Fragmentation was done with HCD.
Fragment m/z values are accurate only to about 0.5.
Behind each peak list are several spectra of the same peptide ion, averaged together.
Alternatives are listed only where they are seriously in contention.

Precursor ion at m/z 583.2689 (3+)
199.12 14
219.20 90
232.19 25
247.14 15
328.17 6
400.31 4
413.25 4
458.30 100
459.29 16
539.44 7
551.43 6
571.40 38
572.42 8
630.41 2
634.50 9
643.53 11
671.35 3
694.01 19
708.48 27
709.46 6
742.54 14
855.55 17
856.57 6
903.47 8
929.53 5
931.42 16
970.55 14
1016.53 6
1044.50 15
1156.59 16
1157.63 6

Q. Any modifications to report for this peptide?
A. Modifications to report: none.

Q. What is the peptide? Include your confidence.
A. FVDTEGEDFHLPEGR, secure, 99%

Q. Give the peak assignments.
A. a2 (219.20), y2 (232.19), b2 (247.14), y4 (458.30), y4 iso1 (459.29), y5 (571.40), y5 iso1 (572.42), y11-H2O²⁺ (634.50), y11²⁺ (643.53), y12²⁺ (694.01), y6 (708.48), y6 iso1 (709.46), y13-H2O²⁺ (742.54), y7 (855.55), y7 iso1 (856.57), y8 (970.55), y10 (1156.59), y10 iso1 (1157.63)